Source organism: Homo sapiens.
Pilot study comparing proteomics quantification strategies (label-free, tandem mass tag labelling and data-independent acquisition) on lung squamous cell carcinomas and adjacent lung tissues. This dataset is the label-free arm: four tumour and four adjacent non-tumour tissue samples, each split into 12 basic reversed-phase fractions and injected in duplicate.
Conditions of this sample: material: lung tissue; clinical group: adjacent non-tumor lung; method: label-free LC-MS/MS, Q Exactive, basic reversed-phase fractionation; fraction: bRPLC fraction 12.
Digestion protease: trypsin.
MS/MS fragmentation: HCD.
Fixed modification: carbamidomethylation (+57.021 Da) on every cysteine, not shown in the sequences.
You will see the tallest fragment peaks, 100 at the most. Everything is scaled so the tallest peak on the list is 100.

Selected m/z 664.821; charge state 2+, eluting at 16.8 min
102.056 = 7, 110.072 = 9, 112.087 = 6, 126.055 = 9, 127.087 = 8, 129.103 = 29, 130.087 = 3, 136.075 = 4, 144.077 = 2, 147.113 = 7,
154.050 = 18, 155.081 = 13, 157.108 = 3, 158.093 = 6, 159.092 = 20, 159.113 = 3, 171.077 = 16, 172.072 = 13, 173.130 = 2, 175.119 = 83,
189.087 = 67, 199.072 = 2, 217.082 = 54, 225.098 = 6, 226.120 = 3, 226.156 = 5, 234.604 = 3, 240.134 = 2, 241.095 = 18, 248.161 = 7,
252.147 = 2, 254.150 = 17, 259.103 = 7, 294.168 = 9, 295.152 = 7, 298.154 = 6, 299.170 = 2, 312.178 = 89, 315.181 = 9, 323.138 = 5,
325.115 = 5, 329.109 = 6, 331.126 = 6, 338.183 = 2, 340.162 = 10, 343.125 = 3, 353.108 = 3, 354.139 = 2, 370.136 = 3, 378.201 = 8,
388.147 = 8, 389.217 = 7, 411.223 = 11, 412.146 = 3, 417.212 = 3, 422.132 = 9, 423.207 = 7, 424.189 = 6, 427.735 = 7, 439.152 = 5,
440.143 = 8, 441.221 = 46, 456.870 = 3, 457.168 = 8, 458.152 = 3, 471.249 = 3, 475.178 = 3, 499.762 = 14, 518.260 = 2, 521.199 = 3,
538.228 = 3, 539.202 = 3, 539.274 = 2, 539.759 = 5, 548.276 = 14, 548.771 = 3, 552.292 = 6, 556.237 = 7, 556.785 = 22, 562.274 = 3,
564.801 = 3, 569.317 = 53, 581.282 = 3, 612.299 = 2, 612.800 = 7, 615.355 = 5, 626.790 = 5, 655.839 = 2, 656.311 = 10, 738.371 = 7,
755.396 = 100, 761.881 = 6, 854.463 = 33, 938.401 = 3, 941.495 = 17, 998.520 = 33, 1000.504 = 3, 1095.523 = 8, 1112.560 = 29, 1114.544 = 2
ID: SENGSVWKEHR, 99%
Mods: none
Molecular formula: C56H85N19O19
Calculated mass: 1327.6269 Da
Bonds covered: 9 of 10
Protein match: Ankyrin-1 (ANK1, P16157)
Residues: 1011-1021
Neutral mass: 1327.627 Da
Stretches of unproven order: S1-E2
Annotated peaks: imm(E) (102.056), imm(H) (110.072), imm(R-NH3) (112.087), internal-NG-CO (144.077), y1-H2O (157.108), y1-NH3 (158.093), imm(W) (159.092), internal-NG (172.072), y1 (175.119), a2 (189.087), b2-H2O (199.072), b2 (217.082), internal-NGS-H2O (241.095), internal-NGS (259.103), y2-H2O (294.168), y2-NH3 (295.152), y2 (312.178), internal-WK (315.181), b3 (331.126), b4-H2O (370.136), y5++ (378.201), b4 (388.147), y3-H2O (423.207), y6++ (427.735), y3 (441.221), b5-H2O (457.168), b5-NH3 (458.152), y7++ (471.249), b5 (475.178), y8++ (499.762), y9-NH3++ (548.276), y4-NH3 (552.292), b6-H2O (556.237), y9++ (556.785), y4 (569.317), internal-WKEH (581.282), y10-H2O++ (612.299), p-NH3++ (656.311), y5-NH3 (738.371), y5 (755.396), y6 (854.463), y7 (941.495), y8 (998.520), y9 (1112.560)